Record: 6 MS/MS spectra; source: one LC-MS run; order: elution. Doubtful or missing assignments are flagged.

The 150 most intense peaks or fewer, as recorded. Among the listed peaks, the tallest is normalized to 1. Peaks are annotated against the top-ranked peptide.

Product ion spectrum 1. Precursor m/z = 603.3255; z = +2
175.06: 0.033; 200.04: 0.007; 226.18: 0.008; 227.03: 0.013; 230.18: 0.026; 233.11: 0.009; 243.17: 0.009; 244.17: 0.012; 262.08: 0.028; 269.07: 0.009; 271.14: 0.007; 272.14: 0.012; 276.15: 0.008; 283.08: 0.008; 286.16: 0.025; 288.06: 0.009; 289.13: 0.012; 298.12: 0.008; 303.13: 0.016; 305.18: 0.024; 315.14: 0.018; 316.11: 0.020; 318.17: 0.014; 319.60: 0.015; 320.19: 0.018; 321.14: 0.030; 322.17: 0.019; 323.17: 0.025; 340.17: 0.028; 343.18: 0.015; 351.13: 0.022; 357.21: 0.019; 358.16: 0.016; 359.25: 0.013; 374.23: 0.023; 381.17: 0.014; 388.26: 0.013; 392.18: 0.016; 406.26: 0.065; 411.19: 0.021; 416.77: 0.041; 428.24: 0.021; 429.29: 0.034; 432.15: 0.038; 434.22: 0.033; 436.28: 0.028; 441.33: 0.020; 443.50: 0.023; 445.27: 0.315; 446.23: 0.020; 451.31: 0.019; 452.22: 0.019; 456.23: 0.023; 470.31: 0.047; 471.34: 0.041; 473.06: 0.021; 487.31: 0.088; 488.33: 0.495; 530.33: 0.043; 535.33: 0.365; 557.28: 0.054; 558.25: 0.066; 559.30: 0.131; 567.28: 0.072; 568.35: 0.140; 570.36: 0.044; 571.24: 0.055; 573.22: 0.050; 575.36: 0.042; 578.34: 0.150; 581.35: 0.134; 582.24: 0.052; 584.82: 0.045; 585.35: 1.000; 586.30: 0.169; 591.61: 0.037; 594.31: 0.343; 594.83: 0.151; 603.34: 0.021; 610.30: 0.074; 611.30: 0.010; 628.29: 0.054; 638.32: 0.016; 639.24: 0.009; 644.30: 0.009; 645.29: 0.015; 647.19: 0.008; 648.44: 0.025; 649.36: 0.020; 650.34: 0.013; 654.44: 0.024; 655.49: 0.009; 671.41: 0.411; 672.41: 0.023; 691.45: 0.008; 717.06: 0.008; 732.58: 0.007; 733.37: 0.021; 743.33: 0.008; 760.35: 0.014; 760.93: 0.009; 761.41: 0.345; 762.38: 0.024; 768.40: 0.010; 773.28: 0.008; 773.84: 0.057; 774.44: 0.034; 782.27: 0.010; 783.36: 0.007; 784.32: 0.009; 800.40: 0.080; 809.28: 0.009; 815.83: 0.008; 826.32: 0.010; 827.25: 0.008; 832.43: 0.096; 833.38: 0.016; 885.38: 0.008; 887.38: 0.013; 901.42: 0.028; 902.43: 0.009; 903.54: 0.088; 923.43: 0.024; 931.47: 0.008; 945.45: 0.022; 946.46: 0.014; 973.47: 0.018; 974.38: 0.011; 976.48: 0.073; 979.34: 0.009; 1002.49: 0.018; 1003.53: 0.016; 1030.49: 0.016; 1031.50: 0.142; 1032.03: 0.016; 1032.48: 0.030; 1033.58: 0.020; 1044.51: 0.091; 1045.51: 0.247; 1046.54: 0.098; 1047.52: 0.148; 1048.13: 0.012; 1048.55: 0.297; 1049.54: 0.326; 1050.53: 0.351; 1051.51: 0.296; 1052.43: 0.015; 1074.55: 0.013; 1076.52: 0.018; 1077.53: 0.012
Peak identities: 175.06: y1, 374.23: y3, 445.27: y4, 671.41: y6, 800.40: y7, 406.26: b1, 535.33: b2, 761.41: b4, 832.43: b5, 903.54: b6, 1031.50: b7, 286.16: y2-NH3, 428.24: y4-NH3, 557.28: y5-NH3, 594.31: precursor-H2O++, 446.23: y4 13C, 672.41: y6 13C, 762.38: b4 13C, 833.38: b5 13C
Match: [+304.2071]-TEPEAAQR
How sure: 99%
Molecular formula: C44[13C]7H85N13[15N]2O18 | Calculated monoisotopic mass: 1204.6373 Da | Explained intensity: 27% | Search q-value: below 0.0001

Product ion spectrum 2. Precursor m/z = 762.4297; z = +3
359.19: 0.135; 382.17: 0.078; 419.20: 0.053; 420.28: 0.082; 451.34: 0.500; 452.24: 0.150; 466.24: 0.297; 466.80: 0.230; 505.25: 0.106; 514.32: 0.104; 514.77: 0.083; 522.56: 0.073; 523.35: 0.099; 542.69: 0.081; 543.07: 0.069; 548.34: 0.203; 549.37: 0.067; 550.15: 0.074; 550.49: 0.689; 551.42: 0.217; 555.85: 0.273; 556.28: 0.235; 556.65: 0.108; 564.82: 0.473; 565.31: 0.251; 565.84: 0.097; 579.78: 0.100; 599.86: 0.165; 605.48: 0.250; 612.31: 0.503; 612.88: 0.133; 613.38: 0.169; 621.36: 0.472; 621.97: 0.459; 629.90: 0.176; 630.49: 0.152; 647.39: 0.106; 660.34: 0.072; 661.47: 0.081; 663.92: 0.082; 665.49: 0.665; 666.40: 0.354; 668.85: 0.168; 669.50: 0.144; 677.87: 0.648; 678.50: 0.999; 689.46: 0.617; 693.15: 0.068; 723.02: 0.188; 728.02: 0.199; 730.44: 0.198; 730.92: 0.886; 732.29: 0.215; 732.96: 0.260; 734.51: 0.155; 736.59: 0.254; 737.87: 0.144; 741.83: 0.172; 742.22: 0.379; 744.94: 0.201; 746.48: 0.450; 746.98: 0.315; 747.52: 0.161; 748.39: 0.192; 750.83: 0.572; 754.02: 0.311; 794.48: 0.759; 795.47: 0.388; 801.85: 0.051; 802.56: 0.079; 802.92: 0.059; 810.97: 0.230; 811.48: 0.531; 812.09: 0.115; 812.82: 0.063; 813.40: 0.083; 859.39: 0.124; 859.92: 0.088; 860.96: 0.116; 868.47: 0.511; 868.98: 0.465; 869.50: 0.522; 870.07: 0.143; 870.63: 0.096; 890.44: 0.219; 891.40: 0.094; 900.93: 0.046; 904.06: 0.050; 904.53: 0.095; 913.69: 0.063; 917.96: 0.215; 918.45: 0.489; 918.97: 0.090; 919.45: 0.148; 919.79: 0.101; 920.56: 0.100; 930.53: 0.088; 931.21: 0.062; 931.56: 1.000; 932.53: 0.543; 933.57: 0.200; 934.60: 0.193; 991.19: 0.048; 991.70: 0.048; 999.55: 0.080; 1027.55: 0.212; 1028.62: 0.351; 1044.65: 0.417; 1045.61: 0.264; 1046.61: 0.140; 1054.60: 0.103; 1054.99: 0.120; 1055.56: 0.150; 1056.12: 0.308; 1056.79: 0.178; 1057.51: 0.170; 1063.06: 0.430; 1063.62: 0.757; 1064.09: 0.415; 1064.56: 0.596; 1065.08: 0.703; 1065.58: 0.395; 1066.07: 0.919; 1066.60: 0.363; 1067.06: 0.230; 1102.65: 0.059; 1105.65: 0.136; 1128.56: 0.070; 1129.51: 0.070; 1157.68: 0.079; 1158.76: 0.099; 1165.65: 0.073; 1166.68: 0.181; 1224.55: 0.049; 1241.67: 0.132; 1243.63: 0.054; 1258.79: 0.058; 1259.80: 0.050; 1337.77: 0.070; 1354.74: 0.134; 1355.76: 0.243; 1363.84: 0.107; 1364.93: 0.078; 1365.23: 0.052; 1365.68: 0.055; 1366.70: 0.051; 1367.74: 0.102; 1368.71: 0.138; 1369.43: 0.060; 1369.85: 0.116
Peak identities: 451.34: y1, 550.49: y2, 665.49: y3, 794.48: y4, 931.56: y5, 1044.65: y6, 1157.68: y7, 1258.79: y8, 629.90: y8++, 869.50: y12++, 419.20: b1, 548.34: b2, 661.47: b3, 890.44: b5, 1027.55: b6, 514.32: b6++, 1128.56: b7, 564.82: b7++, 1241.67: b8, 621.36: b8++, 1354.74: b9, 677.87: b9++, 746.48: b10++, 810.97: b11++, 868.47: b12++, 918.45: b13++, 1337.77: b9-NH3, 734.51: a4, 999.55: a6, 452.24: y1 13C, 549.37: b2 13C, 551.42: y2 13C, 666.40: y3 13C, 795.47: y4 13C, 891.40: b5 13C, 932.53: y5 13C, 1045.61: y6 13C, 1259.80: y8 13C
Match: [+304.2071]-NEITQHTLLHEDVK[+304.2071]
How sure: 99%
Molecular formula: C88[13C]14H167N23[15N]4O31 | Calculated monoisotopic mass: 2284.2672 Da | Explained intensity: 34% | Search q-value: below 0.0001

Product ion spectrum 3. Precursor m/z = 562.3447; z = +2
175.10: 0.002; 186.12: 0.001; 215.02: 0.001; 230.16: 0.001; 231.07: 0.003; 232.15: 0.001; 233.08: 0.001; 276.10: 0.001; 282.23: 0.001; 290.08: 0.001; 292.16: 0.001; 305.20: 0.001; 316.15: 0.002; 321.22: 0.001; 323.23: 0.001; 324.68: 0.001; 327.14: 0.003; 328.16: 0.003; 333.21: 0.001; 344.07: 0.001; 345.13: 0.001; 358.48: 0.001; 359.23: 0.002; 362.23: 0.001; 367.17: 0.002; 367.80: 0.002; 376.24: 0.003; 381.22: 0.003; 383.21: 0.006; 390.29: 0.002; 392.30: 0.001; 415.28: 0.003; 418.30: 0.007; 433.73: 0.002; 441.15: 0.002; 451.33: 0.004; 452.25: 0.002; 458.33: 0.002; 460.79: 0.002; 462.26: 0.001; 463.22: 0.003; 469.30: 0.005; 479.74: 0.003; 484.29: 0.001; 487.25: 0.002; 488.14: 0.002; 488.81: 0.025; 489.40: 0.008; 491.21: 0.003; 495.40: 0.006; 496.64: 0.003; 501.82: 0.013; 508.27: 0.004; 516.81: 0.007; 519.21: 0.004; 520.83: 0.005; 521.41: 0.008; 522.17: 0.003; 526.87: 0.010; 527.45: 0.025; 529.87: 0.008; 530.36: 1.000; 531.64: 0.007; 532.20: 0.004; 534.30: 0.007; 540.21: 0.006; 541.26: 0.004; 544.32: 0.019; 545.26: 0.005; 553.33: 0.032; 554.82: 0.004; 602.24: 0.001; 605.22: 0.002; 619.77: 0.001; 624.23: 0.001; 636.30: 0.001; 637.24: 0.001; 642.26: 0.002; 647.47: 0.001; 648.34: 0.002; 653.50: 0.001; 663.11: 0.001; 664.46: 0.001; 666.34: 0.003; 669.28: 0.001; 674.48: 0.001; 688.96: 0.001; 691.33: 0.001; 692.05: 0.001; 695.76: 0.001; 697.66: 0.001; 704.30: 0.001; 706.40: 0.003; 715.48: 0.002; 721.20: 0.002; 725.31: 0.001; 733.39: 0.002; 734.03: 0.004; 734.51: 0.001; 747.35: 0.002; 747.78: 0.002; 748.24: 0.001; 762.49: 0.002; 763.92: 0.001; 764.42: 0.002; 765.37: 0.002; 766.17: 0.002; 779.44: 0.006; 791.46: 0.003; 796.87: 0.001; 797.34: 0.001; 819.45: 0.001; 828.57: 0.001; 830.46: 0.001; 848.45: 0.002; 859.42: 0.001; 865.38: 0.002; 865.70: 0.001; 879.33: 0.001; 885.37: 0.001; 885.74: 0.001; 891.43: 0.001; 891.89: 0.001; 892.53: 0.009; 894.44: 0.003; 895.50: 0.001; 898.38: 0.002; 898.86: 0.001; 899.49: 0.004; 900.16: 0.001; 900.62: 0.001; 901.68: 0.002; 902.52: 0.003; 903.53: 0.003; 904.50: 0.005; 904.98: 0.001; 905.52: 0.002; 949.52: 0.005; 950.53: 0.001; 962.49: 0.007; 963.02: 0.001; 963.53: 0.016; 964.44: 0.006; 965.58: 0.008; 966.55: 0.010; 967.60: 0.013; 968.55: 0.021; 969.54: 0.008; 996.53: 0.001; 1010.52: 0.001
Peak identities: 553.33: precursor-H2O++
Match: [+304.2071]-LM[+15.9949]TLLGR
How sure: 60%

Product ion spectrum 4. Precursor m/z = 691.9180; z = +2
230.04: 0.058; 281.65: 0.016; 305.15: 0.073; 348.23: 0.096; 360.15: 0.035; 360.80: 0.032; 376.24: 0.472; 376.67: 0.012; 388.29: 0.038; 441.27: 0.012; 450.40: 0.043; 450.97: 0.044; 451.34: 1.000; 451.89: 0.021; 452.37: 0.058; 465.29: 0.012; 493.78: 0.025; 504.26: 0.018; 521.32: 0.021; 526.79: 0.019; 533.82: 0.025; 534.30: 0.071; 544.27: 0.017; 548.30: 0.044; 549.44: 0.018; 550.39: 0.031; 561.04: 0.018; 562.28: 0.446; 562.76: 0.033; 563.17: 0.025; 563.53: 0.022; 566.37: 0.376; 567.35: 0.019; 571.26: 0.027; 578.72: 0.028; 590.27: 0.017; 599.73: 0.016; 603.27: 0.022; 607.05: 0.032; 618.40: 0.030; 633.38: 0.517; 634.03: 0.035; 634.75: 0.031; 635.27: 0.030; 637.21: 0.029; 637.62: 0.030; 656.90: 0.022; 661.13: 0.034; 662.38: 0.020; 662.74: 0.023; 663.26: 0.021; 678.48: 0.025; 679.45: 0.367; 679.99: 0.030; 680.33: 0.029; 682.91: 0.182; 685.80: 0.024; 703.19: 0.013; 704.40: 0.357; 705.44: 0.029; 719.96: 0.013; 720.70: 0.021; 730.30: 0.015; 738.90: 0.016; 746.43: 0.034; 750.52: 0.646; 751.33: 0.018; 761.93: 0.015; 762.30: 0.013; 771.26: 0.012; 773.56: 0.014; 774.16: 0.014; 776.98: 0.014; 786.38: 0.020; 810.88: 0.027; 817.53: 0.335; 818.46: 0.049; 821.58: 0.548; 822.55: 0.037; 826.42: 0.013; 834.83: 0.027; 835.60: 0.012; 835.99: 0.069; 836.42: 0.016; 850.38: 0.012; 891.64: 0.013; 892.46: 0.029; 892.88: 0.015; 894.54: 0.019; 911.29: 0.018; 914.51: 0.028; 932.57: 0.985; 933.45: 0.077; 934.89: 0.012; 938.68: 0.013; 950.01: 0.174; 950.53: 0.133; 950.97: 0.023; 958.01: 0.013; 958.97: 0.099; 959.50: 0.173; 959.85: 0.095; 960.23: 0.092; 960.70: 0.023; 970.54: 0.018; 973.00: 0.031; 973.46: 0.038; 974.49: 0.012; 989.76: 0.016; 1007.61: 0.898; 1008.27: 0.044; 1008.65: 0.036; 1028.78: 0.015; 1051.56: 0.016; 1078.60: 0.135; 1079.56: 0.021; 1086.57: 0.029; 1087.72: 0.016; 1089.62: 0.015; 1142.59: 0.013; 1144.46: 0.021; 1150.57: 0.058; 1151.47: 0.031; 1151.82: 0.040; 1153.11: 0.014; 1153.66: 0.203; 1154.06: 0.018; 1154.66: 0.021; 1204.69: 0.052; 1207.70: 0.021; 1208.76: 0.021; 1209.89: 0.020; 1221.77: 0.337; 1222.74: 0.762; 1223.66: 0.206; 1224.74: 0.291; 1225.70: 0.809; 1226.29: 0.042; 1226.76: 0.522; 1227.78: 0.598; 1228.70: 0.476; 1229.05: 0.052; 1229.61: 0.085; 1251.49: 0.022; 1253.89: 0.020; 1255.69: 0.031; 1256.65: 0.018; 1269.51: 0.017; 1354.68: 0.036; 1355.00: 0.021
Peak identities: 451.34: y1, 566.37: y2, 679.45: y3, 750.52: y4, 821.58: y5, 1007.61: y6, 376.24: b1, 562.28: b2, 633.38: b3, 704.40: b4, 817.53: b5, 932.57: b6, 914.51: b6-H2O, 348.23: a1, 534.30: a2, 682.91: precursor-H2O++, 567.35: y2 13C, 705.44: b4 13C, 751.33: y4 13C, 818.46: b5 13C, 822.55: y5 13C, 933.45: b6 13C
Match: [+304.2071]-AWAALDK[+304.2071]
How sure: 99%
Molecular formula: C52[13C]14H105N11[15N]4O16 | Calculated monoisotopic mass: 1381.8215 Da | Explained intensity: 49% | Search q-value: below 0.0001

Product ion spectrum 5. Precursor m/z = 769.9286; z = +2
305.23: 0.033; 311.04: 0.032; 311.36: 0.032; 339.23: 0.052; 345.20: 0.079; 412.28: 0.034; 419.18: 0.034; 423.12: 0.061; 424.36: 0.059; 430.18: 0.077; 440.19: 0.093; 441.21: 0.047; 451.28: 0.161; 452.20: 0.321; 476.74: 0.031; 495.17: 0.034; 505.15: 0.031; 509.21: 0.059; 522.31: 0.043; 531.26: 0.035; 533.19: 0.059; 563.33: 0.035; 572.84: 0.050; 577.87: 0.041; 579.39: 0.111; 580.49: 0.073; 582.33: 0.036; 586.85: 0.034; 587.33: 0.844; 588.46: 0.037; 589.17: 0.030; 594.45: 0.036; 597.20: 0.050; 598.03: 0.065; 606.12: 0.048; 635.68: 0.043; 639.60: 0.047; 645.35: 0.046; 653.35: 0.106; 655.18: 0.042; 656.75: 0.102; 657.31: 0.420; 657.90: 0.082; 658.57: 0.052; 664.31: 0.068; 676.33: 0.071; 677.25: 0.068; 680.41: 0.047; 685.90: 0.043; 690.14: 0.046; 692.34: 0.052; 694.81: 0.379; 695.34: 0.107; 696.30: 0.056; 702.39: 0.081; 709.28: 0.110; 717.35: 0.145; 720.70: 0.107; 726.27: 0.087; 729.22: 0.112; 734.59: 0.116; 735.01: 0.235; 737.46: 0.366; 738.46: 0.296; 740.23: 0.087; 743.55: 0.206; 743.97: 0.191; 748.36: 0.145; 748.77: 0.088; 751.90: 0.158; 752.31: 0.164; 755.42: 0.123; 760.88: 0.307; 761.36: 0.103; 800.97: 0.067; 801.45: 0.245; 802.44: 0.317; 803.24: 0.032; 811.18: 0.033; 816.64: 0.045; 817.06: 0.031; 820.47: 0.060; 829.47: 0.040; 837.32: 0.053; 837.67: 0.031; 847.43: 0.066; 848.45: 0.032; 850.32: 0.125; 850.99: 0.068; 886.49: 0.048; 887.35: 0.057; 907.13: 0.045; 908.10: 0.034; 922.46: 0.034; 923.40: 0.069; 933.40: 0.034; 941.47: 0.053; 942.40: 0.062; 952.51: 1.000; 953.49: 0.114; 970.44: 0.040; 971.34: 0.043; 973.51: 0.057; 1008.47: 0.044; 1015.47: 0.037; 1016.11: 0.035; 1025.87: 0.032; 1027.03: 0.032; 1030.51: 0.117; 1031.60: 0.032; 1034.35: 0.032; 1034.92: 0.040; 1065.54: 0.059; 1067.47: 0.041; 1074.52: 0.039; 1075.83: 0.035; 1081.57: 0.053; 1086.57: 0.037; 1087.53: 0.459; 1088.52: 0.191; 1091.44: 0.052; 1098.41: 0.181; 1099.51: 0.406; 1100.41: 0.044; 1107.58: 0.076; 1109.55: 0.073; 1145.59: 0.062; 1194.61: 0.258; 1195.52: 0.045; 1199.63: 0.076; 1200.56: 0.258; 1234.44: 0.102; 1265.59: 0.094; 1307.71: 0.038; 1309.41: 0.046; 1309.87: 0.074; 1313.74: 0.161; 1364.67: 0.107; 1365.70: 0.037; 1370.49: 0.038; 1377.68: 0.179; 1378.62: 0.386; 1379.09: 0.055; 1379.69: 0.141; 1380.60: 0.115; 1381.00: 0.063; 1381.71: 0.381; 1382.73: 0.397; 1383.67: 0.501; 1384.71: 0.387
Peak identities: 345.20: y3, 587.33: y5, 702.39: y6, 886.49: y8, 973.51: y9, 1030.51: y10, 1087.53: y11, 452.20: b1, 509.21: b2, 653.35: b4, 952.51: b7, 1065.54: b8, 1194.61: b9, 1265.59: b10, 1364.67: b11, 755.42: y7-H2O, 748.36: b5-H2O, 760.88: precursor-H2O++, 588.46: y5 13C, 953.49: b7 13C, 1031.60: y10 13C, 1088.52: y11 13C, 1195.52: b9 13C, 1365.70: b11 13C
Match: [+304.2071]-FGGSLADLEAVR
How sure: 99%
Molecular formula: C62[13C]7H112N16[15N]2O21 | Calculated monoisotopic mass: 1537.8425 Da | Explained intensity: 28% | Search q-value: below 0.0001

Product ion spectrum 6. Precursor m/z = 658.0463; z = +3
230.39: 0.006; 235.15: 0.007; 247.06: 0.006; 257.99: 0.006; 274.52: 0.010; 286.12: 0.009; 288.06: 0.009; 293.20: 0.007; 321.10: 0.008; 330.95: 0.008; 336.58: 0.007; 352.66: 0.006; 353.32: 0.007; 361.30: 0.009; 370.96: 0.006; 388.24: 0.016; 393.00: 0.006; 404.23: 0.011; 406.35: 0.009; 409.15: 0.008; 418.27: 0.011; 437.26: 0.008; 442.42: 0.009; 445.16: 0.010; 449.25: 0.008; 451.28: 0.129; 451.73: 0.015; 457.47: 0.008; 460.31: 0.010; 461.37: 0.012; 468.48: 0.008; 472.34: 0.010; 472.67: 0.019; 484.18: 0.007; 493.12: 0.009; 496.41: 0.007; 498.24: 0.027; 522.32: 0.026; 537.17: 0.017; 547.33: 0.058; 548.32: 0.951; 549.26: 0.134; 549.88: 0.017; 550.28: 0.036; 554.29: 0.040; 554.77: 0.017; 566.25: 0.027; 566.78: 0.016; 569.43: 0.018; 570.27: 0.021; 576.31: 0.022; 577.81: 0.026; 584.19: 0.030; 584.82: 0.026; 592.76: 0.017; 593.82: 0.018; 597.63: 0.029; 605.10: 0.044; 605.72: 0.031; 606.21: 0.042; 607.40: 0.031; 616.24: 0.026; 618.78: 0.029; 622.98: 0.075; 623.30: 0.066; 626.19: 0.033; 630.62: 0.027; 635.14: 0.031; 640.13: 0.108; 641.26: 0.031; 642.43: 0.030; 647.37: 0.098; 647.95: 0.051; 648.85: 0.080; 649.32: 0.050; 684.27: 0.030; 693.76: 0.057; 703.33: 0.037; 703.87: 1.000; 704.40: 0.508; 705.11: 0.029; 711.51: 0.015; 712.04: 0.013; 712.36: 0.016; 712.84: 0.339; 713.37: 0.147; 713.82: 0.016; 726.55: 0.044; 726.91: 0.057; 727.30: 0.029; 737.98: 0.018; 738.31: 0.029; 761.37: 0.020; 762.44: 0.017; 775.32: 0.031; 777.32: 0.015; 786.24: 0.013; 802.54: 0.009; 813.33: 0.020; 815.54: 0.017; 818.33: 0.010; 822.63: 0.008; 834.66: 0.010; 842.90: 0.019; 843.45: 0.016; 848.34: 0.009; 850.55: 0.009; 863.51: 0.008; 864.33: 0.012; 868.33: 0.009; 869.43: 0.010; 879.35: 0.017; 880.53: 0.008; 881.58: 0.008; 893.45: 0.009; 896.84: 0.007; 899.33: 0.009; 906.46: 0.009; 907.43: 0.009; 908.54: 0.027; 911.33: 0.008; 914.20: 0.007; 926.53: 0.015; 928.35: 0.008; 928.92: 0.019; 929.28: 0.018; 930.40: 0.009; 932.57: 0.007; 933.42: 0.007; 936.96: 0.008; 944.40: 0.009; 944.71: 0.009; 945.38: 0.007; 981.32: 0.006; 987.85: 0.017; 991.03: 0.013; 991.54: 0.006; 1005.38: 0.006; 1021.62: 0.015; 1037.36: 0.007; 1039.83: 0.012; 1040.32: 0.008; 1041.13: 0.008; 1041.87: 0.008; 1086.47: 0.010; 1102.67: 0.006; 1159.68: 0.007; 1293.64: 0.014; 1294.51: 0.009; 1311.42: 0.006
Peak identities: 451.28: y1, 548.32: y2, 649.32: b4, 570.27: b8++, 712.84: b11++, 761.37: b12++, 647.37: b10-H2O++, 703.87: b11-H2O++, 549.26: y2 13C
Match: [+304.2071]-VTSGIFDDATIPK[+304.2071]
How sure: 95%
Molecular formula: C77[13C]14H148N16[15N]4O27 | Calculated monoisotopic mass: 1971.1174 Da | Explained intensity: 46% | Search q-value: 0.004

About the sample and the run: Derived from Streptomyces formicae. Experimental condition: material: whole-cell biomass; medium: SFM agar; time: 5 days growth. The peptides come from proteins digested with trypsin. Note that the data were acquired on Orbitrap Eclipse with CID fragmentation. Low-resolution MS/MS; allow 0.5 m/z on fragment masses.